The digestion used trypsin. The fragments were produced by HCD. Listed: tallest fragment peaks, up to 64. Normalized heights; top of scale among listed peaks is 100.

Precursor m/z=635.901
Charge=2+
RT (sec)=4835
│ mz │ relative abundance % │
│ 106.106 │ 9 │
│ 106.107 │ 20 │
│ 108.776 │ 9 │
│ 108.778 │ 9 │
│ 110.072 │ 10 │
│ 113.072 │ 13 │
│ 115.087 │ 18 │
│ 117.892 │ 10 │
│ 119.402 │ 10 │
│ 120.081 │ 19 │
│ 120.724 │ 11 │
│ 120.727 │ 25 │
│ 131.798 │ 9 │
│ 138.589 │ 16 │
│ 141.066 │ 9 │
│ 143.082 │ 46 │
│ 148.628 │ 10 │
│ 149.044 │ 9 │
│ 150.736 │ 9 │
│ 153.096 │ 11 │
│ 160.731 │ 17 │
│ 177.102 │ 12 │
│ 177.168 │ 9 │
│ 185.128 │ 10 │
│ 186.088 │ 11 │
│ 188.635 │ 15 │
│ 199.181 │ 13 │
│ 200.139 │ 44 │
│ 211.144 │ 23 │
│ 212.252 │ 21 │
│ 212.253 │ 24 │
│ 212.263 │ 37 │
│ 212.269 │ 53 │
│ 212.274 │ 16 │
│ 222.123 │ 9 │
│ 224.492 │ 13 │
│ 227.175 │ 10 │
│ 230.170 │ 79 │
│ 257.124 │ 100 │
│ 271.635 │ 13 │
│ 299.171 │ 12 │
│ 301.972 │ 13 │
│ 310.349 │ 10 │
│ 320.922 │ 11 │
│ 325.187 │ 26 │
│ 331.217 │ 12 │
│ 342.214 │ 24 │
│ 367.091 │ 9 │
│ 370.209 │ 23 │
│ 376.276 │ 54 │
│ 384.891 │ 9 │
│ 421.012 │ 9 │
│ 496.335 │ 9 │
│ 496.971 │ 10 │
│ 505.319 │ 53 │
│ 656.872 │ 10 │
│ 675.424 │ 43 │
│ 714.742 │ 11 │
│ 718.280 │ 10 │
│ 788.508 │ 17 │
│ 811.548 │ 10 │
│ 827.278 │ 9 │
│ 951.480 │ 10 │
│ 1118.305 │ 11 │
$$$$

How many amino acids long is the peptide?
It contains 10 residues.

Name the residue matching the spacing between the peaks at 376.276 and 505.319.
The gap is 129.043, which matches glutamate (E), residue mass 129.043.

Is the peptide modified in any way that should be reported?
Yes, record a TMT 6/10/11-plex tag on K10.

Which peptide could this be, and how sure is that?
AANILLGLEK(tmt), confident, 99%

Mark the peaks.
257.12 (b3), 230.17 (whole tag), 376.28 (y1), 505.32 (y2), 143.08 (b2), 675.42 (y4), 342.21 (a4), 370.21 (b4), 115.09 (a2), 788.51 (y5), 299.17 (int ANI)